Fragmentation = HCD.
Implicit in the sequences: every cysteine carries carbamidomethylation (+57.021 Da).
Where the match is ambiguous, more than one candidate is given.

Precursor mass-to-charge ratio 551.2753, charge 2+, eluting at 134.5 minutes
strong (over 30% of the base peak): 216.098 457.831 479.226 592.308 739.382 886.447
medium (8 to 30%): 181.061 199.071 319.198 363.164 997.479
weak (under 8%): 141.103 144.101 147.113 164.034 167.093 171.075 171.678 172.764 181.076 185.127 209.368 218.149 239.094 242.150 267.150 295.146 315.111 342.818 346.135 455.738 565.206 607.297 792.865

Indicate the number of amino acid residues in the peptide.
Peptide length = 9 residues.

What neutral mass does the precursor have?
Taking the proton mass 1.00728 off the m/z and then multiplying by 2 gives 1100.536 Da.

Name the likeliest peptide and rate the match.
SQFFICTAK - 0.99

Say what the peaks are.
y1 (147.113) | b2-NH3 (199.071) | b2 (216.098) | y2 (218.149) | internal FF-CO (267.150) | internal FF (295.146) | y3 (319.198) | b3-NH3 (346.135) | b3 (363.164) | y4 (479.226) | y5 (592.308) | y6 (739.382) | y7 (886.447) | y8-NH3 (997.479)